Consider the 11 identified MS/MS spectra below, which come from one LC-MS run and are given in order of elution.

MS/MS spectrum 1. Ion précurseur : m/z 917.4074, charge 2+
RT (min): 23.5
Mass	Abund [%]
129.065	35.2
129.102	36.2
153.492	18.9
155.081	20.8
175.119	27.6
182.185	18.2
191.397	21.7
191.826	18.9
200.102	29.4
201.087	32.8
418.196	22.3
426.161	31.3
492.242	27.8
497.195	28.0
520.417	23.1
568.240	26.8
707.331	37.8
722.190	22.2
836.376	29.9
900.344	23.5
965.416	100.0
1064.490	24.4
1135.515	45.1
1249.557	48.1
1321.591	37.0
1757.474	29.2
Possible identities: {"GAAENAANAVEETNGSSNK": "probable, 90%"}
Mods: none; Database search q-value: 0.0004
Labelled peaks: 129.065 = b2+, 129.102 = y1-H2O+, 200.102 = b3+, 201.087 = int(AE), 418.196 = y4-NH3+, 426.161 = b5-NH3+, 492.242 = y5+, 497.195 = b6-NH3+, 568.240 = b7-NH3+, 707.331 = y7+, 836.376 = y8+, 965.416 = y9+, 1064.490 = y10+, 1135.515 = y11+, 1249.557 = y12+

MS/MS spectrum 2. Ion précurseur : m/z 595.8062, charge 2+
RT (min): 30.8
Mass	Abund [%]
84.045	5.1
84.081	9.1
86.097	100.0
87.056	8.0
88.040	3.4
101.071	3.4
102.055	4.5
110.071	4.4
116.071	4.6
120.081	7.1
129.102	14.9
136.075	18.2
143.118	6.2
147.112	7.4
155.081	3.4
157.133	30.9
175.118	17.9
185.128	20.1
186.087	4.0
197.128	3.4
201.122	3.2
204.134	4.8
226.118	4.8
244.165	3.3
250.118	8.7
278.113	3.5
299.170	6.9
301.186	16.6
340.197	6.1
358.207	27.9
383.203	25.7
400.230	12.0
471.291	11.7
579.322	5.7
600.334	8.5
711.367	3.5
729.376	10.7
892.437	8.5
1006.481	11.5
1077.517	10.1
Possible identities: {"IANYEELGPGK": "secure, 99%"}
Mods: none; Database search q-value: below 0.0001; Taxon: Phaeodactylum tricornutum
Labelled peaks: 84.045 = E-H2O immonium, 84.081 = K-NH3 immonium, 86.097 = L/I immonium, 87.056 = N immonium, 102.055 = E immonium, 129.102 = y1-H2O+, 136.075 = Y immonium, 147.112 = y1+, 155.081 = int(GP), 157.133 = a2+, 185.128 = b2+, 186.087 = int(AN), 204.134 = y2+, 250.118 = int(NY-CO), 278.113 = int(NY), 299.170 = b3+, 301.186 = y3+, 340.197 = y4-H2O+, 358.207 = y4+, 471.291 = y5+, 600.334 = y6+, 711.367 = y7-H2O+, 729.376 = y7+, 892.437 = y8+, 1006.481 = y9+, 1077.517 = y10+

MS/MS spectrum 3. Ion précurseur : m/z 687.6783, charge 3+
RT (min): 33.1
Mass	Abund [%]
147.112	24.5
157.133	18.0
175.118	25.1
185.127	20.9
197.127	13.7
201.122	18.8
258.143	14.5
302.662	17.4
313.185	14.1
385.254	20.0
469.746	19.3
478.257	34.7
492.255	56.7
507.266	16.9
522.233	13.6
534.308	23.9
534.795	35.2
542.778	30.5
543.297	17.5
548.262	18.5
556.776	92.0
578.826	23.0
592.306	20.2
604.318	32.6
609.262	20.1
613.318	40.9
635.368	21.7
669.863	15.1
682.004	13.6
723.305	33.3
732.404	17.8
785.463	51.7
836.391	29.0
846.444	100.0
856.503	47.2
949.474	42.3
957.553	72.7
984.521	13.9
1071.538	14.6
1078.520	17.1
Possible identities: {"VRLESFNHELLNSSC(+57.02)QK": "secure, 99%"}
Mods: carbamidomethylation on C15; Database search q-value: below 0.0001; Taxon: Phaeodactylum tricornutum
Labelled peaks: 147.112 = y1+, 258.143 = y2-NH3+, 492.255 = b8++, 522.233 = y4+, 548.262 = b9-NH3++, 556.776 = b9++, 604.318 = b10-H2O++, 609.262 = y5+, 613.318 = b10++, 669.863 = b11++, 682.004 = parent-NH3+++, 723.305 = y6+, 732.404 = b6+, 836.391 = y7+, 846.444 = b7+, 949.474 = y8+, 1078.520 = y9+

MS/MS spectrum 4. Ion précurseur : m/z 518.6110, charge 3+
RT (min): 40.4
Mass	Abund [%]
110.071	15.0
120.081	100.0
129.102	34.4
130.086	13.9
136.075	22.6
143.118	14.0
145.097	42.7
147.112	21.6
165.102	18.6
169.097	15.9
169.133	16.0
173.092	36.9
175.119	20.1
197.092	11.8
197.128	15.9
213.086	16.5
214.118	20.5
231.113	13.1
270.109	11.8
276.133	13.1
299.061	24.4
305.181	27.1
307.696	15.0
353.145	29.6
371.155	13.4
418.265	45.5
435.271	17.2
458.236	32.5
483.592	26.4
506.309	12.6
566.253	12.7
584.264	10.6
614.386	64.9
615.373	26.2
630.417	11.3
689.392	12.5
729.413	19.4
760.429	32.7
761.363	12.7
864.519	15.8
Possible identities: {"VNPDGTIQDPVLGTK": "secure, 99%"}
Mods: none; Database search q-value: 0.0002; Taxon: Phaeodactylum tricornutum
Labelled peaks: 129.102 = y1-H2O+, 130.086 = y1-NH3+, 147.112 = y1+, 197.092 = b2-NH3+, 214.118 = b2+, 270.109 = int(PDG), 305.181 = y3+, 307.696 = y6++, 371.155 = int(PDGT), 418.265 = y4+, 566.253 = b6-H2O+, 584.264 = b6+, 614.386 = y6+, 729.413 = y7+

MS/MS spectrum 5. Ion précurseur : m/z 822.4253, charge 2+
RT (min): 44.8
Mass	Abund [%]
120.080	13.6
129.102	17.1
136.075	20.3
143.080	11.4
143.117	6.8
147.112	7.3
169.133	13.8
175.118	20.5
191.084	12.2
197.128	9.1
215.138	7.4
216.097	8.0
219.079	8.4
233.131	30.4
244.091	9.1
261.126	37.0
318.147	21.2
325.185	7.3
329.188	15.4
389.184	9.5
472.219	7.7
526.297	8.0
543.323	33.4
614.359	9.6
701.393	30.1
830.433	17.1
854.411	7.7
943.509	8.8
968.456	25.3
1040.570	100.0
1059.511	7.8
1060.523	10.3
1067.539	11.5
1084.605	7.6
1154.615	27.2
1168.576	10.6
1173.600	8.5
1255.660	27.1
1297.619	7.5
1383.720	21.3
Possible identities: {"M(+15.99)LGATNPLESAPGTIR": "secure, 99%"}
Mods: oxidation on M1; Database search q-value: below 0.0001; Taxon: Phaeodactylum tricornutum
Labelled peaks: 175.118 = y1+, 197.128 = b2-CH4SO+, 215.138 = int(TI), 216.097 = int(TN), 233.131 = a2+, 261.126 = b2+, 318.147 = b3+, 325.185 = b4-CH4SO+, 389.184 = b4+, 472.219 = b5-H2O+, 526.297 = y5-NH3+, 543.323 = y5+, 614.359 = y6+, 701.393 = y7+, 830.433 = y8+, 943.509 = y9+, 1040.570 = y10+, 1154.615 = y11+, 1255.660 = y12+, 1383.720 = y14+

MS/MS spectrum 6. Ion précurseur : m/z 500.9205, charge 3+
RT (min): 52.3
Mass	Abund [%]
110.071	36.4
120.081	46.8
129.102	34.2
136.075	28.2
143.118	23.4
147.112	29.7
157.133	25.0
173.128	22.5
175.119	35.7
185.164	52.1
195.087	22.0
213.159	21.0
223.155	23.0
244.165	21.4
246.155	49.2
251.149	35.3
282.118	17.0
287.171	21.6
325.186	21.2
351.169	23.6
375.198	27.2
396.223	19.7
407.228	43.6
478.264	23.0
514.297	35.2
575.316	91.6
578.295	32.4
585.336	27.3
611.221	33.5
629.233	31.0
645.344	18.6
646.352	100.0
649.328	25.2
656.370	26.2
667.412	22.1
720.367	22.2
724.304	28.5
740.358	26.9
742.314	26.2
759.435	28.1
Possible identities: {"GHSMESILASIEAR": "secure, 99%"}
Mods: none; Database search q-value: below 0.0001; Taxon: Phaeodactylum tricornutum
Labelled peaks: 110.071 = H immonium, 175.119 = y1+, 195.087 = b2+, 246.155 = y2+, 282.118 = b3+, 375.198 = y3+, 575.316 = y5+, 611.221 = b6-H2O+, 629.233 = b6+, 646.352 = y6+, 724.304 = b7-H2O+, 742.314 = b7+, 759.435 = y7+

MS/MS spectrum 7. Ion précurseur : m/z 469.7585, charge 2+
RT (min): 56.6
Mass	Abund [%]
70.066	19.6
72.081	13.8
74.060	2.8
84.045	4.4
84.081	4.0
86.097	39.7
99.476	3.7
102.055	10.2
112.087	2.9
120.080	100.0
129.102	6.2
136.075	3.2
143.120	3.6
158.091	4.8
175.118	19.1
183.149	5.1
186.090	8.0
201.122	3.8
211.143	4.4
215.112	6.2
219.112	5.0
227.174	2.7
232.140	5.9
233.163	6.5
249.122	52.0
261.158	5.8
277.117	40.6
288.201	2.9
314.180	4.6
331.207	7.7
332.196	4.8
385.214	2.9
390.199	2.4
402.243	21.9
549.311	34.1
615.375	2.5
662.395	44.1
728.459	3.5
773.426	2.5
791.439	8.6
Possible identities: {"FELFAVGR": "secure, 99%"}
Mods: none; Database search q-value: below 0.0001; Taxon: Phaeodactylum tricornutum
Labelled peaks: 72.081 = V immonium, 84.045 = E-H2O immonium, 86.097 = L/I immonium, 102.055 = E immonium, 112.087 = R-NH3 immonium, 120.080 = F immonium, 158.091 = y1-NH3+, 175.118 = y1+, 215.112 = y2-NH3+, 219.112 = int(FA), 232.140 = y2+, 233.163 = int(LF-CO), 249.122 = a2+, 261.158 = int(LF), 277.117 = b2+, 314.180 = y3-NH3+, 331.207 = y3+, 332.196 = int(LFA), 385.214 = y4-NH3+, 390.199 = b3+, 402.243 = y4+, 549.311 = y5+, 662.395 = y6+, 773.426 = y7-H2O+, 791.439 = y7+

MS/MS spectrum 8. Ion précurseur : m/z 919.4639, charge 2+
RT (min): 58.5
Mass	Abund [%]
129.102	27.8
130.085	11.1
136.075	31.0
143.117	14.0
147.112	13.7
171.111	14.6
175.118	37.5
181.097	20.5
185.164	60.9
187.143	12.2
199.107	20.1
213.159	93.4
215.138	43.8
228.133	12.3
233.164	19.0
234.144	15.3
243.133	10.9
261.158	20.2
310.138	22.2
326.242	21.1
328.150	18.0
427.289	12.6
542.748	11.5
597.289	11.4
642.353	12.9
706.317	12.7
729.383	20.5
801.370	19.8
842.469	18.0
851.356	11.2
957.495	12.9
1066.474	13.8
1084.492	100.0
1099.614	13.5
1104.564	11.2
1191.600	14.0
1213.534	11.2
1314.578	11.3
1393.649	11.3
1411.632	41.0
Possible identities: {"LFANGGSSFDLSGPVVDR": "probable, 90%"}
Mods: none; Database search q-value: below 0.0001; Taxon: Phaeodactylum tricornutum
Labelled peaks: 175.118 = y1+, 233.164 = a2+, 261.158 = b2+, 642.353 = y6+, 729.383 = y7+, 842.469 = y8+, 957.495 = y9+, 1104.564 = y10+, 1191.600 = y11+

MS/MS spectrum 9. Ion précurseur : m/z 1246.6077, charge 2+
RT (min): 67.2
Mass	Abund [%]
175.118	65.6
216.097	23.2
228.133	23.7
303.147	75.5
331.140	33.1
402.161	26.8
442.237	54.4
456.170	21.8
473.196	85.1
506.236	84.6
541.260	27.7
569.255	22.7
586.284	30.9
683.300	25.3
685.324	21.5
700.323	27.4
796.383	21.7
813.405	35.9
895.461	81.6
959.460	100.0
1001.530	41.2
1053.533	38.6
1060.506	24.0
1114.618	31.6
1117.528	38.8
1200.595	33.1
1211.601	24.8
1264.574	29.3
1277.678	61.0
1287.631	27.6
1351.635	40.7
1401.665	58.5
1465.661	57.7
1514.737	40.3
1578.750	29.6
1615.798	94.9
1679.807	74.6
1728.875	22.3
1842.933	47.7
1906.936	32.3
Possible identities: {"ADTNAINITLNSFGTPLNEPSM(+15.99)R": "secure, 99%"}
Mods: oxidation on M22; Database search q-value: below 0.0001; Taxon: Phaeodactylum tricornutum
Labelled peaks: 175.118 = y1+, 216.097 = int(TN), 228.133 = int(IN), 402.161 = b4+, 442.237 = y4-CH4SO+, 456.170 = b5-NH3+, 473.196 = b5+, 506.236 = y4+, 569.255 = b6-NH3+, 586.284 = b6+, 683.300 = b7-NH3+, 685.324 = y6-CH4SO+, 700.323 = b7+, 796.383 = b8-NH3+, 813.405 = b8+, 895.461 = y8-CH4SO+, 959.460 = y8+, 1053.533 = y10-CH4SO+, 1060.506 = y9+, 1117.528 = y10+, 1200.595 = y11-CH4SO+, 1211.601 = b12-NH3+, 1264.574 = y11+, 1287.631 = y12-CH4SO+, 1351.635 = y12+, 1401.665 = y13-CH4SO+, 1465.661 = y13+, 1578.750 = y14+, 1615.798 = y15-CH4SO+, 1679.807 = y15+, 1728.875 = y16-CH4SO+, 1842.933 = y17-CH4SO+, 1906.936 = y17+

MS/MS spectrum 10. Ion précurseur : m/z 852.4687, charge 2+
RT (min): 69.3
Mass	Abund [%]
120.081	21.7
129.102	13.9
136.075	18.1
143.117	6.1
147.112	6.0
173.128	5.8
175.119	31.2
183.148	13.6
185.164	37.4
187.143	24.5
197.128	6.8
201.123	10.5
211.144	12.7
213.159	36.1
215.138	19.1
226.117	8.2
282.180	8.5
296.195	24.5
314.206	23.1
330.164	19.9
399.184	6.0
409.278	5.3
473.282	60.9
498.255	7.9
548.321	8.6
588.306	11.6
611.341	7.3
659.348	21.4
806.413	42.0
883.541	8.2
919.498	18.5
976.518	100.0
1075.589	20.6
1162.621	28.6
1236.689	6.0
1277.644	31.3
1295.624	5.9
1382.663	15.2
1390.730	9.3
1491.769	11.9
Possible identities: {"LVTLDSVGLFADGAAVR": "secure, 99%"}
Mods: none; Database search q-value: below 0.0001; Taxon: Phaeodactylum tricornutum
Labelled peaks: 120.081 = F immonium, 173.128 = int(VT-CO), 175.119 = y1+, 185.164 = a2+, 187.143 = int(TL-CO), 197.128 = int(TL-H2O), 201.123 = int(VT), 213.159 = b2+, 215.138 = int(TL), 296.195 = b3-H2O+, 314.206 = b3+, 330.164 = int(TLD), 409.278 = b4-H2O+, 473.282 = y5+, 588.306 = y6+, 611.341 = b6-H2O+, 659.348 = y7+, 806.413 = y8+, 919.498 = y9+, 976.518 = y10+, 1075.589 = y11+, 1162.621 = y12+, 1277.644 = y13+, 1390.730 = y14+, 1491.769 = y15+

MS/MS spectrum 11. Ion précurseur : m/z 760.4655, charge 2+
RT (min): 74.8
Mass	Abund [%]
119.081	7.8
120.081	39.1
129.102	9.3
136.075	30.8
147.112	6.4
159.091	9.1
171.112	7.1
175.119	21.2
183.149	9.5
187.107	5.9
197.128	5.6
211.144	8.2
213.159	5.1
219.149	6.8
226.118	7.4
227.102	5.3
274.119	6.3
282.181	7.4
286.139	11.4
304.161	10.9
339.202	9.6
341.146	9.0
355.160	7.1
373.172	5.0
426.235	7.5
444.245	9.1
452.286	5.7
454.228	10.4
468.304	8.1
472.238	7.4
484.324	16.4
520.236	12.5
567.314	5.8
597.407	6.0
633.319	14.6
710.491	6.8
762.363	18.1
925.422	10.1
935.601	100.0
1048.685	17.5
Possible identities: {"LGDSVLPQIIPVLR": "secure, 99%"}
Mods: none; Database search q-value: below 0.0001; Taxon: Phaeodactylum tricornutum
Labelled peaks: 171.112 = b2+, 175.119 = y1+, 183.149 = int(LP-CO), 187.107 = int(SV), 197.128 = int(PV), 211.144 = int(LP), 213.159 = int(VL), 226.118 = int(PQ), 286.139 = b3+, 339.202 = int(LPQ), 355.160 = b4-H2O+, 373.172 = b4+, 444.245 = a5+, 452.286 = int(LPQI), 454.228 = b5-H2O+, 468.304 = y8++, 472.238 = b5+, 484.324 = y4+, 567.314 = b6-H2O+, 597.407 = y5+, 710.491 = y6+, 935.601 = y8+, 1048.685 = y9+

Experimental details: organism=Phaeodactylum tricornutum. Sample conditions: material: cells. The protease used was trypsin. Which instrument? Q Exactive Plus.